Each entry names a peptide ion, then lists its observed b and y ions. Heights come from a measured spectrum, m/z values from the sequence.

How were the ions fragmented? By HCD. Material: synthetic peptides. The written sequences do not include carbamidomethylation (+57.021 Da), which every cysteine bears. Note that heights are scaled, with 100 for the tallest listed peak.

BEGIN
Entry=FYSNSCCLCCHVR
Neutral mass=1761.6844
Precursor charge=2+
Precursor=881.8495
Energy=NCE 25
MZ RelativeIntensity label
175.119 25 y1+
274.187 18 y2+
311.139 21 b2+
398.171 10 b3+
411.246 17 y3+
571.277 24 y4+
599.246 9 b5+
626.246 10 y9++
683.268 30 y10++
726.784 100 y11++
731.308 36 y5+
759.277 4 b6+
808.315 28 y12++
844.392 17 y6+
1004.422 25 y7+
1164.453 26 y8+
1192.422 4 b9+
1251.485 26 y9+
1365.528 11 y10+
1452.560 20 y11+
1489.512 6 b11+
1588.580 9 b12+
END

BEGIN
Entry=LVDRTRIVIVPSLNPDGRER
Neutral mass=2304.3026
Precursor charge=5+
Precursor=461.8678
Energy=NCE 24
MZ RelativeIntensity label
175.119 2 y1+
243.793 3 y6+++
259.146 24 y4++
316.659 1 y5++
318.535 2 b8+++
356.229 1 b9+++
365.186 32 y6++
380.863 33 y10+++
422.207 36 y7++
477.298 18 b8++
478.749 20 y8++
517.284 2 y4+
522.265 29 y9++
533.840 100 b9++
570.791 77 y10++
583.374 73 b10++
675.417 30 b12++
731.959 6 b13++
END

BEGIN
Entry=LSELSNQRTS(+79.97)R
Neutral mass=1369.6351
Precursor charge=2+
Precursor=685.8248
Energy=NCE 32
MZ RelativeIntensity label
175.119 67 y1+
201.123 70 b2+
330.166 100 b3+
464.703 19 y7++
585.767 24 y9++
629.283 23 y10++
841.368 20 y6+
1041.484 21 y8+
END

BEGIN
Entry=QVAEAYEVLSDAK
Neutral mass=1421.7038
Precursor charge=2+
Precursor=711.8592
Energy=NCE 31
MZ RelativeIntensity label
147.113 20 y1+
218.150 34 y2+
228.134 42 b2+
299.171 15 b3+
333.177 9 y3+
420.209 38 y4+
428.214 6 b4+
499.251 7 b5+
533.293 33 y5+
632.361 36 y6+
761.404 39 y7+
924.467 74 y8+
995.504 65 y9+
1124.547 33 y10+
1195.584 100 y11+
END

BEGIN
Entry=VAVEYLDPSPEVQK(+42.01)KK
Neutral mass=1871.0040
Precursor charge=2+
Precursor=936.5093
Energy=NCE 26
MZ RelativeIntensity label
171.113 7 b2+
270.181 4 b3+
275.208 2 y2+
399.224 12 b4+
445.313 3 y3+
541.814 5 y9++
562.287 14 b5+
573.372 6 y4+
599.327 3 y10++
672.440 5 y5+
675.371 11 b6+
737.401 9 y12++
790.398 26 b7+
801.922 6 y13++
851.457 10 y14++
886.975 2 y15++
898.536 8 y7+
1082.620 100 y9+
1197.647 31 y10+
1310.731 15 y11+
1473.795 8 y12+
1602.837 5 y13+
END

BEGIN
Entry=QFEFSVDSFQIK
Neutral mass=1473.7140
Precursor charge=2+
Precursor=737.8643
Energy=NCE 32
MZ RelativeIntensity label
147.113 41 y1+
260.197 47 y2+
276.134 48 b2+
388.255 25 y3+
405.177 26 b3+
535.324 14 y4+
622.356 33 y5+
737.383 100 y6+
836.451 27 y7+
923.483 68 y8+
1070.552 40 y9+
1199.594 27 y10+
1346.663 5 y11+
END

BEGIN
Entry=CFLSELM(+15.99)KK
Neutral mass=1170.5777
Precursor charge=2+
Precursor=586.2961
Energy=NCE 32
MZ RelativeIntensity label
147.113 18 y1+
275.208 15 y2+
308.106 100 b2+
376.205 3 y6++
421.190 31 b3+
422.243 13 y3+
432.747 5 y7++
506.281 7 y8++
508.222 2 b4+
535.327 17 y4+
637.265 2 b5+
664.370 18 y5+
750.349 2 b6+
751.402 86 y6+
864.486 85 y7+
1011.554 9 y8+
END